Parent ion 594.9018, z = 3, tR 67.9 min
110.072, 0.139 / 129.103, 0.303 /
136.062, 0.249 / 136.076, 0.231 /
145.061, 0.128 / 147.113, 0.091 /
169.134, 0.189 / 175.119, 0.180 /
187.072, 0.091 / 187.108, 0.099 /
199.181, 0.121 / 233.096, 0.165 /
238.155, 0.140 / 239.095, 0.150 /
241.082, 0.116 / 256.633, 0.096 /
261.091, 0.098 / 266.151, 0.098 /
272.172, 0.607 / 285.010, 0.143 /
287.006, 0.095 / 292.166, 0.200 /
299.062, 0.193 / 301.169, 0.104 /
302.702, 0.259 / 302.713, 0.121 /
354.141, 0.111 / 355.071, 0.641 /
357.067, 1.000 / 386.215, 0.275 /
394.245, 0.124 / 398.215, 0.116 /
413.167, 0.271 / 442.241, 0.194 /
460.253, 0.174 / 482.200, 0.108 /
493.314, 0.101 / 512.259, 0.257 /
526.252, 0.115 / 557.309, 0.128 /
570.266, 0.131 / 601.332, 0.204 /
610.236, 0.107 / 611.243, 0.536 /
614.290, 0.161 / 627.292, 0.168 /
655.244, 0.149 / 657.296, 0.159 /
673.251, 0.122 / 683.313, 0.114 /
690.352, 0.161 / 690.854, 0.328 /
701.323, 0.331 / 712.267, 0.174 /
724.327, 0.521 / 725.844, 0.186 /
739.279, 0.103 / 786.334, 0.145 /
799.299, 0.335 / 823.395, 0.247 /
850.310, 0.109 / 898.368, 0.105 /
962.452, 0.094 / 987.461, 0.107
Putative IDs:
  MEPGEELEEEGS[Phospho]PGGR - good, 90%
Formula: C68H108N19O33PS | Calculated mass: 1781.6815 Da | Mass error: +1.1 ppm | Bonds covered: 7 of 15 | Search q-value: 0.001 | Species: Homo sapiens | Observed mass: 1781.684 Da | Order not fixed by the main ion series: M1-E2, P3-E6, G11-S12, P13-G15
What each peak is: {"y1": 175.119, "y4": 386.215, "y6": 610.236, "y7": 739.279, "b2": 261.091, "b6": 673.251, "b7": 786.334, "y6-H3PO4": 512.259, "y6-H3PO4 2+": 256.633, "y8-H2O": 850.310, "y11-H2O 2+": 611.243, "b6-H2O": 655.244, "a2": 233.096}

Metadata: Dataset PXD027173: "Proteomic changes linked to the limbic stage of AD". Origin (species): Homo sapiens. Cryostat sections lysed in SDS/DTT, alkylated, ethanol precipitated; lysines chemically acetylated with NAS-d3 for global/acetylome, or Fe(III)-IMAC phosphopeptide enrichment; tryptic digestion; nanoLC C18 on Q Exactive HF-X, top20 or top15 DDA. The sample: material: brain tissue, hippocampal formation; clinical group: Alzheimer's disease (Braak stage III-IV); extract: Fe(III)-IMAC phosphopeptide enrichment. Digestion: trypsin. Fragmented using HCD.